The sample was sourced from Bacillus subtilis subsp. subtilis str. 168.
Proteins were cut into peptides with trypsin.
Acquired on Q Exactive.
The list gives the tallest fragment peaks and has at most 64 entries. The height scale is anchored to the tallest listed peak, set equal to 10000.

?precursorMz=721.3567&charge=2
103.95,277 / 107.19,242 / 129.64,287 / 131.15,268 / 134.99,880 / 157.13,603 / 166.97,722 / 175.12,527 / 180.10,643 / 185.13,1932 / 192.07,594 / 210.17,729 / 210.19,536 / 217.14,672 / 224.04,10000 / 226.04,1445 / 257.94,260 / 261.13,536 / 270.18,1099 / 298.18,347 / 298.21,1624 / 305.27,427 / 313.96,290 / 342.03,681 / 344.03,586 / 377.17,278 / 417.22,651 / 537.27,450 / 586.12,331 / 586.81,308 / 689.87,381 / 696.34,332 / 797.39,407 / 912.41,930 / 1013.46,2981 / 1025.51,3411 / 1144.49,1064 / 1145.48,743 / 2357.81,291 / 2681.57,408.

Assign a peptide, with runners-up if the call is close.
LALMTDTGYVSDR
Conf.: 99%

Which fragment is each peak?
157.13: a2, 175.12: y1, 185.13: b2, 298.21: b3, 377.17: y3, 417.22: internal ALMT, 696.34: y6, 797.39: y7, 912.41: y8, 1013.46: y9, 1144.49: y10

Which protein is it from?
Exodeoxyribonuclease YycJ (yycJ, C0SP91), residues 140 to 152.